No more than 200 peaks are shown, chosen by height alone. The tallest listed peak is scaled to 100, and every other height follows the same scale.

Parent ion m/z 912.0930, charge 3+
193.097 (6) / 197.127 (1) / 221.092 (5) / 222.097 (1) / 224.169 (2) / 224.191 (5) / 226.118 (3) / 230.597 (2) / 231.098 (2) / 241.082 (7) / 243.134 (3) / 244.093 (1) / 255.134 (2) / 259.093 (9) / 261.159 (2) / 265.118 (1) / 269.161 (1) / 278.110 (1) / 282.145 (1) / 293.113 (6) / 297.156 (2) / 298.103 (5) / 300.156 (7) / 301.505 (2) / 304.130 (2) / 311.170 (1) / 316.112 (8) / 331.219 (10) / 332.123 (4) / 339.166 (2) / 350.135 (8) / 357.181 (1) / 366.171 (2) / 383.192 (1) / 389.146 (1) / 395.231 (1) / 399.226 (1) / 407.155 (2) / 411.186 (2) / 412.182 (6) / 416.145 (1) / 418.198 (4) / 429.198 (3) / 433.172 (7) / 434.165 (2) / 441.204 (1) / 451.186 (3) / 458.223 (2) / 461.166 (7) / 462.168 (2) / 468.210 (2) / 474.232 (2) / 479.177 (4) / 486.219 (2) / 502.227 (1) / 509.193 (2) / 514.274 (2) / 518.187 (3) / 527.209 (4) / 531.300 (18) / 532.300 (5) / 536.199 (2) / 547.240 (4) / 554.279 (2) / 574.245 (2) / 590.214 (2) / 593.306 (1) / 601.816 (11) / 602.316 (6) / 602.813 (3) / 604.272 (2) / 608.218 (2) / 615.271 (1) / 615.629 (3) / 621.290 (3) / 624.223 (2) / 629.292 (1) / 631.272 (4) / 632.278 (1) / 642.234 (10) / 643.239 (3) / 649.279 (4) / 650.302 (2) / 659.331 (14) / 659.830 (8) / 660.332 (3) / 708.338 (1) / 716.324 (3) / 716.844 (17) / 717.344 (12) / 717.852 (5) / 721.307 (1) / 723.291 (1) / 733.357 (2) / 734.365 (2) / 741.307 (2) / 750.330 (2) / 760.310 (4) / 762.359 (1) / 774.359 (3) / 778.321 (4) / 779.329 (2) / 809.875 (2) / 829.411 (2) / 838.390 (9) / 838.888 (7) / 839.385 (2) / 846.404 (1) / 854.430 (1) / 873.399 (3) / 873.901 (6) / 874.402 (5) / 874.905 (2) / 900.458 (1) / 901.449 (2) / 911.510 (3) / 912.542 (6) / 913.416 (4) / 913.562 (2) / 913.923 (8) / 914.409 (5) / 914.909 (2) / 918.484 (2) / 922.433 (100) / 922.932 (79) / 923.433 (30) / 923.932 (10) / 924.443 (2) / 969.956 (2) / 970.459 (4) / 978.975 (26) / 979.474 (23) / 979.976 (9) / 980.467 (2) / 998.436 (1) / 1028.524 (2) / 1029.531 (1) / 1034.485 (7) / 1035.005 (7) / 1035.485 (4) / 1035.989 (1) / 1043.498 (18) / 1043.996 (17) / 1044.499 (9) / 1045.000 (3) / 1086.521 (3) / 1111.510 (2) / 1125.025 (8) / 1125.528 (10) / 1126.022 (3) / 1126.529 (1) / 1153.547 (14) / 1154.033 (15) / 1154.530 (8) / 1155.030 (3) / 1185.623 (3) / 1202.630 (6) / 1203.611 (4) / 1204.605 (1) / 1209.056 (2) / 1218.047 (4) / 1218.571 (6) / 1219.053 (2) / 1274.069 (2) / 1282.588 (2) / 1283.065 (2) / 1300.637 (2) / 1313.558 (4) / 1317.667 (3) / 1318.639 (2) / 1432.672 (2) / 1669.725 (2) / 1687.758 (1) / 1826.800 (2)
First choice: GIEEGYELPAGADDDVWALSDAERR
Assignment confidence: very high
Mods: none
Calculated monoisotopic mass: 2733.2518 Da
Intensity explained: 76%
Bonds covered: 17 of 24
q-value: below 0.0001
Taxon: Streptomyces peucetius
Observed mass: 2733.257 Da
Annotated peaks: 331.219 y2; 531.300 y4; 733.357 y6; 1202.630 y10; 601.816 y10²⁺; 1317.667 y11; 659.331 y11²⁺; 1432.672 y12; 716.844 y12²⁺; 774.359 y13²⁺; 809.875 y14²⁺; 838.390 y15²⁺; 873.901 y16²⁺; 922.433 y17²⁺; 978.975 y18²⁺; 1043.498 y19²⁺; 1125.025 y20²⁺; 1153.547 y21²⁺; 1218.047 y22²⁺; 1282.588 y23²⁺; 300.156 b3; 429.198 b4; 486.219 b5; 649.279 b6; 778.321 b7; 514.274 y4-NH3; 629.292 y5-NH3; 716.324 y6-NH3; 829.411 y7-NH3; 900.458 y8-NH3; 1086.521 y9-NH3; 593.306 y10-NH3²⁺; 1300.637 y11-NH3; 708.338 y12-NH3²⁺; 913.923 y17-NH3²⁺; 1034.485 y19-H2O²⁺; 1209.056 y22-H2O²⁺; 1274.069 y23-NH3²⁺; 282.145 b3-H2O; 411.186 b4-H2O; 468.210 b5-H2O; 631.272 b6-H2O; 760.310 b7-H2O; 873.399 b8-H2O; 970.459 b9-H2O; 458.223 a5; 621.290 a6; 750.330 a7; 193.097 int. GY-CO; 221.092 int. GY; 226.118 int. PAG; 231.098 int. EE-CO; 241.082 int. EE-H2O; 243.134 int. IE; 244.093 int. GAD; 259.093 int. EE; 265.118 int. YE-CO; 293.113 int. YE; 297.156 int. PAGA; 298.103 int. EEG-H2O; 316.112 int. EEG; 332.123 int. EGY-H2O; 350.135 int. EGY; 412.182 int. PAGAD; 479.177 int. EEGY; 527.209 int. PAGADD; 222.097 int. GY isotope; 532.300 y4 isotope; 602.316 y10²⁺ isotope; 602.813 y10²⁺ 2nd isotope; 632.278 b6-H2O isotope; 659.830 y11²⁺ isotope; 660.332 y11²⁺ 2nd isotope; 717.344 y12²⁺ isotope; 717.852 y12²⁺ 2nd isotope; 779.329 b7 isotope; 838.888 y15²⁺ isotope; 839.385 y15²⁺ 2nd isotope; 874.402 y16²⁺ isotope; 874.905 y16²⁺ 2nd isotope; 922.932 y17²⁺ isotope; 923.433 y17²⁺ 2nd isotope; 923.932 y17²⁺ 3rd isotope; 979.474 y18²⁺ isotope; 979.976 y18²⁺ 2nd isotope; 1043.996 y19²⁺ isotope; 1044.499 y19²⁺ 2nd isotope; 1045.000 y19²⁺ 3rd isotope; 1125.528 y20²⁺ isotope; 1126.022 y20²⁺ 2nd isotope; 1126.529 y20²⁺ 3rd isotope

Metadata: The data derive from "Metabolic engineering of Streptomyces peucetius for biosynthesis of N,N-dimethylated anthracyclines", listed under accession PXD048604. Organism(s): Streptomyces peucetius subsp. caesius. Protease for the digest: trypsin. These are HCD spectra acquired on Q Exactive HF.